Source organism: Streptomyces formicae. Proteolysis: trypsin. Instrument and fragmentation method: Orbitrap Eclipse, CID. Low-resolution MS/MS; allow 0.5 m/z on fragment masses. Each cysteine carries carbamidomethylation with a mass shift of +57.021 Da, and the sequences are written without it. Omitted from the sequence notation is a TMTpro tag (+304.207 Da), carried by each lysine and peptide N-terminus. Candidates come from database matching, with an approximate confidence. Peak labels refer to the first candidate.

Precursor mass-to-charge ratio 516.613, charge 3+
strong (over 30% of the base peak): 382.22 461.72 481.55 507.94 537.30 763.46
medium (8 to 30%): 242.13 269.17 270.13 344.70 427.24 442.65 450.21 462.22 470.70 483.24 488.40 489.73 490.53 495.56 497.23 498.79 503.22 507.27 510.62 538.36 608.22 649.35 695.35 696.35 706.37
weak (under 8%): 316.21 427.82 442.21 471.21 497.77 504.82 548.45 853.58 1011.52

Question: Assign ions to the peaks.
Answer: 537.30 y5+, 269.17 y5++, 608.22 y6+, 695.35 y7+, 450.21 y9++, 548.45 b3+, 649.35 b4+, 706.37 b5+, 853.58 b6+, 427.24 b6++, 470.70 b7++, 1011.52 b8+, 461.72 b7-H2O++, 497.23 b8-H2O++, 510.62 precursor-H2O+++, 538.36 y5+ isotope, 696.35 y7+ isotope

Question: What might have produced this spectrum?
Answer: TAATGFSAPAGHR
Reliability: confident, 99%
Other possibilities: n/a

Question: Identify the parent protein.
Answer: Ribonuclease E (KY5_2715c, A0A291Q8D8), residues 252 to 264.

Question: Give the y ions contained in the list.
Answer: y5, y6, y7 and y9.

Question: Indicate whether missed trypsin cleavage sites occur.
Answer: Zero missed sites.

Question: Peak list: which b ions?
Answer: b3, b4, b5, b6, b7 and b8.